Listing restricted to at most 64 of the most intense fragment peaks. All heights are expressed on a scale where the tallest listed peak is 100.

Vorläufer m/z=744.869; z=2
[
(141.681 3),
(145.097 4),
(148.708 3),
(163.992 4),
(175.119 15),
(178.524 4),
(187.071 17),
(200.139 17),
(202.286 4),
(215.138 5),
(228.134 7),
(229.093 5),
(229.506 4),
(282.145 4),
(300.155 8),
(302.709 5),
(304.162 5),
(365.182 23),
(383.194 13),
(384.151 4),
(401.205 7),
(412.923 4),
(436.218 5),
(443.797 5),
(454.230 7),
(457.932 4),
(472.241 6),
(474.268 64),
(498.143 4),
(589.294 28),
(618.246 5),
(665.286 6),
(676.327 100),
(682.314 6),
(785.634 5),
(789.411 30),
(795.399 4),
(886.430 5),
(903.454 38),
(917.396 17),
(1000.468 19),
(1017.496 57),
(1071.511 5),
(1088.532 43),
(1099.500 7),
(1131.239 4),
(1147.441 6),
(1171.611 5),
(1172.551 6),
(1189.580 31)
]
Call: EGLTANNISN[+0.9840]GIER
Reliability: firm
Monoisotopic mass: 1487.7216 Da; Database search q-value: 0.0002; Protein match: Uncharacterized protein (Fjoh_0601, A5FMD1); Protein positions: 913-926; Organism: Flavobacterium johnsoniae; Precursor neutral mass: 1487.723 Da; Order not fixed by the main ion series: E1-G2, G11-I12
Fragment matches:
m/z 175.119: y1
m/z 187.071: b2
m/z 200.139: internal-NI-CO
m/z 215.138: internal-LT
m/z 228.134: internal-NI
m/z 229.093: internal-NN
m/z 282.145: b3-H2O
m/z 300.155: b3
m/z 304.162: y2
m/z 383.194: b4-H2O
m/z 401.205: b4
m/z 454.230: b5-H2O
m/z 472.241: b5
m/z 474.268: y4
m/z 589.294: y5
m/z 676.327: y6
m/z 682.314: b7-H2O
m/z 789.411: y7
m/z 795.399: b8-H2O
m/z 886.430: y8-NH3
m/z 903.454: y8
m/z 1000.468: y9-NH3
m/z 1017.496: y9
m/z 1071.511: y10-NH3
m/z 1088.532: y10
m/z 1172.551: y11-NH3
m/z 1189.580: y11

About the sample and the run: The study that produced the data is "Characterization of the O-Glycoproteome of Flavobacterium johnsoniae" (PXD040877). The biological material was derived from Flavobacterium johnsoniae UW101. Experimental condition: strain: UW101; extract: SDS-PAGE gel bands, trypsin digest. Protease for the digest: trypsin. Analysis was carried out on Orbitrap Fusion Lumos.